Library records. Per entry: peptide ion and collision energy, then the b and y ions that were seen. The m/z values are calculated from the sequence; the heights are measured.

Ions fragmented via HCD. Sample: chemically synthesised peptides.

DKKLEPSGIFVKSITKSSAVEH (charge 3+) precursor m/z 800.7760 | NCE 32
* [156.077, 1000] y1
* [244.129, 102] b2
* [285.119, 118] y2
* [372.224, 35] b3
* [485.308, 70] b4
* [542.257, 34] y5
* [614.351, 75] b5
* [629.289, 40] y6
* [715.406, 30] b13²⁺
* [801.946, 214] y15²⁺
* [858.432, 30] y8
* [1058.548, 60] y10

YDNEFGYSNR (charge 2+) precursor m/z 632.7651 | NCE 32
* [175.119, 99] y1
* [279.098, 289] b2
* [289.162, 45] y2
* [376.194, 221] y3
* [393.140, 162] b3
* [522.183, 84] b4
* [539.257, 162] y4
* [596.279, 1000] y5
* [743.347, 972] y6
* [872.390, 253] y7
* [986.433, 358] y8
* [1101.460, 194] y9

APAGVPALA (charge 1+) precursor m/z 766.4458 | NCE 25
* [169.097, 75] b2
* [203.139, 40] y2
* [240.134, 13] b3
* [274.176, 7] y3
* [297.156, 79] b4
* [371.229, 1000] y4
* [396.224, 871] b5
* [470.297, 24] y5
* [493.277, 43] b6
* [527.319, 23] y6
* [564.314, 111] b7
* [598.356, 6] y7
* [677.398, 310] b8
* [695.409, 28] y8